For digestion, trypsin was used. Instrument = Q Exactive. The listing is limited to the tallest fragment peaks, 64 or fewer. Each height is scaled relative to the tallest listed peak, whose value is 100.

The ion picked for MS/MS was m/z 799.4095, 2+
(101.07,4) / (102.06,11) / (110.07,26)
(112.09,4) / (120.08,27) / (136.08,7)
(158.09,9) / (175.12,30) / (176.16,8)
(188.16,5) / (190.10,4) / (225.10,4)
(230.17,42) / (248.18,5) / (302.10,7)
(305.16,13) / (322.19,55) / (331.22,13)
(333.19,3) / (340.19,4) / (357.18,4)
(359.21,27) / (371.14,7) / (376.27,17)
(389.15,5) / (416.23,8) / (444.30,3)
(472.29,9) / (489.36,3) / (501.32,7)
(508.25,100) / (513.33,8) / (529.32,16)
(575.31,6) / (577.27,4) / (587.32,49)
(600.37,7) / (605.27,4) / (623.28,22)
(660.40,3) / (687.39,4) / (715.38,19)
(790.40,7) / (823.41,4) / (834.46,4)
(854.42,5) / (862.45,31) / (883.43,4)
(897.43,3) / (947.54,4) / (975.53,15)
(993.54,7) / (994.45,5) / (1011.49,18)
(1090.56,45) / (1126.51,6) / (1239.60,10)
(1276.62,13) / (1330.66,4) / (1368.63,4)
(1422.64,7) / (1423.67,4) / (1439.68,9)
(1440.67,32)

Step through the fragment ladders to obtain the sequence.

Precursor m/z 799.4095 at 2+ works out to 1596.804 Da neutral mass.

With water plus a proton (19.018) as the starting point, the y ladder from the C-terminus reads:
y1 175.12: +156.10 = R
y2 322.19: +147.07 = F
y? 508.25: +186.06 = a gap that could be W, or A + D, or E + G
y? 623.28: +115.03 = a mass that would fit D
y? 883.43: +260.15 = a gap that could be F + L/I
y? 1011.49: +128.06 = Q
y? 1126.51: +115.02 = D
y? 1239.60: +113.09 = L/I
MH+ minus the last y ion: 358.21 = E with the terminal +229.16

b ladder as read from the N-terminus, with a proton (1.007) as the base:
b1 359.21: +358.20 = E with the terminal +229.16
b2 472.29: +113.08 = L/I
b3 587.32: +115.03 = D
b4 715.38: +128.06 = Q
b5 862.45: +147.07 = F
b6 975.53: +113.08 = L/I
b7 1090.56: +115.03 = a mass that would fit D
b? 1276.62: +186.06 = a gap that could be W, or A + D, or E + G
Subtracting water and the last b ion from MH+: 303.18 = a gap that could be F + R

Sequence with mass gaps: (tmt)-ELDQFL[115.03][186.06]FR. Mass does not tell L from I, so L stands for either.

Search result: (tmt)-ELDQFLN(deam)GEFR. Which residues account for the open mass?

- N(deam): calculated 115.027, observed 115.03
- GE: calculated 186.064, observed 186.06
Its calculated mass is 1596.799 Da, and the precursor gives 1596.804.

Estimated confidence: confident, 99%
Peak labels: 101.07 immonium Q, 102.06 immonium E, 112.09 immonium R-NH3, 120.08 immonium F, 158.09 y1-NH3, 175.12 y1, 230.17 cleaved tag, 302.10 int. N(deam)GE, 305.16 y2-NH3, 322.19 y2, 331.22 a1, 357.18 int. LDQ, 359.21 b1, 444.30 a2, 472.29 b2, 508.25 y4, 587.32 b3, 605.27 y5-H2O, 623.28 y5, 687.39 a4, 715.38 b4, 790.40 precursor-H2O^2, 834.46 a5, 862.45 b5, 883.43 y7, 947.54 a6, 975.53 b6, 994.45 y8-NH3, 1011.49 y8, 1090.56 b7, 1126.51 y9, 1239.60 y10, 1276.62 b9